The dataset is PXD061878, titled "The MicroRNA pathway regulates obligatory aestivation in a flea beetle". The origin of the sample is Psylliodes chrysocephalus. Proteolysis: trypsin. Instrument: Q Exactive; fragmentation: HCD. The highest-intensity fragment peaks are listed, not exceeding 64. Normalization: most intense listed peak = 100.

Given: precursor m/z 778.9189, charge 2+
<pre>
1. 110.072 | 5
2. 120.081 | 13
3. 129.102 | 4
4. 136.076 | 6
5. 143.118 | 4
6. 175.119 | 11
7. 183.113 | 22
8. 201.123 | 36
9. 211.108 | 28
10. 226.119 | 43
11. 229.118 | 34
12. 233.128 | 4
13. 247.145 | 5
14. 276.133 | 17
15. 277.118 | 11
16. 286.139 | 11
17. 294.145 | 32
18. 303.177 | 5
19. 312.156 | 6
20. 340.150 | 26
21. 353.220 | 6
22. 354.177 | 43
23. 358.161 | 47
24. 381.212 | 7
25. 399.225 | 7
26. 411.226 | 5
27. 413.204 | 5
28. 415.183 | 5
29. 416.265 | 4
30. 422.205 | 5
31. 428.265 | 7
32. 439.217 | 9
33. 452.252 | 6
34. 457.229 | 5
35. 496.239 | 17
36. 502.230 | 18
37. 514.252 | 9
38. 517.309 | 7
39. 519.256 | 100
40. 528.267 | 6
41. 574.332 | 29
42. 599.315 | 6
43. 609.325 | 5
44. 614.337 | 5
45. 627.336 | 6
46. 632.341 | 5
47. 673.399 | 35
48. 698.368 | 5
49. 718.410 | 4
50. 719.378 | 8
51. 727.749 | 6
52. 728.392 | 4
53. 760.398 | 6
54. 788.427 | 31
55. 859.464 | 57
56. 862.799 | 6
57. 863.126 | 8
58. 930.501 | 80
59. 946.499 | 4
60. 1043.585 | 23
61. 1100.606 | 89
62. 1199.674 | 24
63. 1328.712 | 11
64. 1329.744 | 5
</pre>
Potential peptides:
1) EVEVGLAADVGTLQR | confident, 99%
Modified residues: none; Elemental formula: C66H113N19O24; Cleavages seen: 13 of 14; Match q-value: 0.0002; Measured neutral mass: 1555.823 Da; Order not fixed by the main ion series: E1-V2
Fragment annotation: y1 at 175.119 | a2 at 201.123 | b2-18 at 211.108 | b2 at 229.118 | internal EVG at 286.139 | y2 at 303.177 | b3-18 at 340.150 | b3 at 358.161 | internal EVGL at 399.225 | y3 at 416.265 | b4-18 at 439.217 | b4 at 457.229 | b5-18 at 496.239 | b5 at 514.252 | y4 at 517.309 | y5 at 574.332 | b6-18 at 609.325 | b6 at 627.336 | y6 at 673.399 | b7 at 698.368 | y7 at 788.427 | y8 at 859.464 | y9 at 930.501 | y10 at 1043.585 | y11 at 1100.606 | y12 at 1199.674 | y13 at 1328.712